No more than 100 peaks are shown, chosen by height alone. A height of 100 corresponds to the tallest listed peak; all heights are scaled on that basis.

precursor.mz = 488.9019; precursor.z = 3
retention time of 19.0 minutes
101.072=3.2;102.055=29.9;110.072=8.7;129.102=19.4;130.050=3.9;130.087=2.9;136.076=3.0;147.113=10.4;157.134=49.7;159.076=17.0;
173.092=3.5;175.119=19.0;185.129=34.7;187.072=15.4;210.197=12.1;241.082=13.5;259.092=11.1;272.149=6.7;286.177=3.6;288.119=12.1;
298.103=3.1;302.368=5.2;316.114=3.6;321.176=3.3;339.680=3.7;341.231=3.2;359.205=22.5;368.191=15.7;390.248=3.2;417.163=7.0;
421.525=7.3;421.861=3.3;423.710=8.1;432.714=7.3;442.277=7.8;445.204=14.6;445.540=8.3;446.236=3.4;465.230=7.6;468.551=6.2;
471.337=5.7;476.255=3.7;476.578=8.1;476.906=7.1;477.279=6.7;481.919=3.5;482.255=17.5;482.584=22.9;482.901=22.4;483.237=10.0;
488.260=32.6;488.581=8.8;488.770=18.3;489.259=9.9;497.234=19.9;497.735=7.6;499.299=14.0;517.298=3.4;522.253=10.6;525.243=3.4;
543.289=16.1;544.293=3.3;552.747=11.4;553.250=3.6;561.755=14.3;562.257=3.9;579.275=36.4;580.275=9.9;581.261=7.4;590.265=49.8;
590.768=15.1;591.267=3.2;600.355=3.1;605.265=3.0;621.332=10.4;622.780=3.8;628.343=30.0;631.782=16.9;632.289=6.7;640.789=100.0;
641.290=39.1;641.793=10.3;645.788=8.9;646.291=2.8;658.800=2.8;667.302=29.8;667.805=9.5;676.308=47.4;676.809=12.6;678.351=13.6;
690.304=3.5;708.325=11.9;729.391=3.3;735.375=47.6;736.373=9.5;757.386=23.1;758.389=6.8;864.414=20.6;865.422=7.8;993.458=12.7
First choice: LATGEEEGGGSSSKR
How sure: firm, 99%
Competing matches: n/a
Elemental formula: C57H97N19O26
Monoisotopic mass: 1463.6852 Da
From protein: Tyrosine-protein kinase ABL1 (ABL1, P00519)
Position in protein: 698-712
Organism: Homo sapiens
Observed mass: 1463.684 Da
Residues whose order the peaks leave open: G10-S11, S13-K14
Peaks accounted for:
imm E 102.055
a2 157.134
internal TG 159.076
internal AT 173.092
y1 175.119
b2 185.129
internal GE 187.072
internal EE-H2O 241.082
internal EE 259.092
b3 286.177
internal TGE 288.119
internal GEE-H2O 298.103
internal GEE 316.114
y7^2+ 339.680
y8^2+ 368.191
y3 390.248
internal TGEE 417.163
y9-H2O^2+ 423.710
y9^2+ 432.714
y4 477.279
precursor-H2O^3+ 482.901
precursor-H2O^3+ isotope 483.237
y10^2+ 497.234
y10^2+ isotope 497.735
y11-H2O^2+ 552.747
y11-H2O^2+ isotope 553.250
y11^2+ 561.755
y11^2+ isotope 562.257
y12-H2O^2+ 581.261
y12^2+ 590.265
y12^2+ isotope 590.768
y12^2+ 2nd isotope 591.267
y6 621.332
y13-H2O^2+ 631.782
y13-H2O^2+ isotope 632.289
y13^2+ 640.789
y13^2+ isotope 641.290
y13^2+ 2nd isotope 641.793
b14^2+ 645.788
b14^2+ isotope 646.291
y14-H2O^2+ 667.302
y14-H2O^2+ isotope 667.805
y14^2+ 676.308
y14^2+ isotope 676.809
y7 678.351
y8 735.375
y8 isotope 736.373
y9 864.414
y9 isotope 865.422
y10 993.458

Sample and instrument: The sample derives from Homo sapiens. Sample details: material: cultured breast cancer cells. The protein sample was treated with trypsin for digestion. Peptides were fragmented with HCD.